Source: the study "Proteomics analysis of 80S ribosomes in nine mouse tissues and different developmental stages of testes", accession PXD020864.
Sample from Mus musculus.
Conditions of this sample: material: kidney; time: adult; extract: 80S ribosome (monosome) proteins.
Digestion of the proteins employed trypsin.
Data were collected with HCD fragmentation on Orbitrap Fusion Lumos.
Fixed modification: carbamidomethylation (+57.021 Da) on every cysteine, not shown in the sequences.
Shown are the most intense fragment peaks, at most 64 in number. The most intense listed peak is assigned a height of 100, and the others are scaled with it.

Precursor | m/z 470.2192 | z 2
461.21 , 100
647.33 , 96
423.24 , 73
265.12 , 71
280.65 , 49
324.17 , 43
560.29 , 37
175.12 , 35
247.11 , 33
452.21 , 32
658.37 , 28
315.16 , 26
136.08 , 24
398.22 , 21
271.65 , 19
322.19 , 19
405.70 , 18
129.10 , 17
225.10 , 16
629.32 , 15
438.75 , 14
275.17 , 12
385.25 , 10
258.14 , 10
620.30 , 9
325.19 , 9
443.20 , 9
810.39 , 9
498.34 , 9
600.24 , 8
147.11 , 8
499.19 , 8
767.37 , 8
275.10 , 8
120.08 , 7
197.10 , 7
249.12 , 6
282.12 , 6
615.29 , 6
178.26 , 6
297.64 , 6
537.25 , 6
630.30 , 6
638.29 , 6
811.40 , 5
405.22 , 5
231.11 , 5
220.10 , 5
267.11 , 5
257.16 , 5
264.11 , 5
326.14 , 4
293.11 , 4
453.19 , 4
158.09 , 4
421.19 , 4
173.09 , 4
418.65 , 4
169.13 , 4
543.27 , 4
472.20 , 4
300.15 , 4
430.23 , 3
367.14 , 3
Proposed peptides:
  EYSHTFR | confident
Error: -0.8 ppm
Share of listed intensity explained: 68%
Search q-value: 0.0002
From protein: Small ribosomal subunit protein mS39 (Ptcd3, Q14C51)
Position in protein: 518-524
Species: Mus musculus
Measured neutral mass: 938.424 Da
Peak identities: 175.12 is y1+, 322.19 is y2+, 423.24 is y3+, 560.29 is y4+, 280.65 is y4++, 647.33 is y5+, 324.17 is y5++, 810.39 is y6+, 405.70 is y6++, 293.11 is b2+, 158.09 is y1-NH3+, 543.27 is y4-NH3+, 271.65 is y4-H2O++, 629.32 is y5-H2O+, 630.30 is y5-NH3+, 315.16 is y5-H2O++, 275.10 is b2-H2O+, 600.24 is b5-H2O+, 265.12 is a2+, 461.21 is precursor-H2O++, 197.10 is internal SH-CO, 225.10 is internal SH, 231.11 is internal TF-H2O, 249.12 is internal TF, 326.14 is internal SHT, 120.08 is immonium F, 136.08 is immonium Y